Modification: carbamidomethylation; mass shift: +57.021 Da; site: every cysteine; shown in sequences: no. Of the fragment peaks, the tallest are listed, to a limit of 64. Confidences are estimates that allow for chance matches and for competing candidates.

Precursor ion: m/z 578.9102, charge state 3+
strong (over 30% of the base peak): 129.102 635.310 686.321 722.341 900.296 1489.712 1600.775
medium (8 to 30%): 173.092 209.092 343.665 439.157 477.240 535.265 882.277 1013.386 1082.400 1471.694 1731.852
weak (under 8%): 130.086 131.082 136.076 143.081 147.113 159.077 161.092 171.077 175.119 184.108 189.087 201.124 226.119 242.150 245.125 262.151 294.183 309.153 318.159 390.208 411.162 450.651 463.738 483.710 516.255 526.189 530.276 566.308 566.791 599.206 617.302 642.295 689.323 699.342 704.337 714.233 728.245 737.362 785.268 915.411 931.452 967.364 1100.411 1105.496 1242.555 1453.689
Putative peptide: DADHSSDGDLSTGSQSR (prob. 99%)
Modifications: none; Intensity explained: 49%; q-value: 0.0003; Protein match: Dystrophin (NEMVEDRAFT_v1g105253, A7S5C8); Position in protein: 772-788; Protein's organism: Nematostella vectensis; Neutral mass: 1733.709 Da; Order taken from the database: D1-H4, S6-D7, T12-G13
Peak labels: {"175.12": "y1", "262.15": "y2", "390.21": "y3", "477.24": "y4", "635.31": "y6", "318.16": "y6²⁺", "722.34": "y7", "439.16": "b4", "526.19": "b5", "728.25": "b7", "785.27": "b8", "900.30": "b9", "450.65": "b9²⁺", "1013.39": "b10", "1100.41": "b11", "245.13": "y2-NH3", "516.26": "y5-H2O", "617.30": "y6-H2O", "309.15": "y6-H2O²⁺", "704.34": "y7-H2O", "882.28": "b9-H2O", "1082.40": "b11-H2O", "159.08": "a2", "411.16": "a4", "161.09": "int ST-CO", "171.08": "int ST-H2O", "189.09": "int ST", "201.12": "int LS"}

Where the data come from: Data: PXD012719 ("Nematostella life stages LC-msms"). The sample material stems from Nematostella vectensis. Proteolysis: trypsin. MS used: Q Exactive. Fragment m/z values are singly charged equivalents where a charge could be assigned, and as recorded otherwise.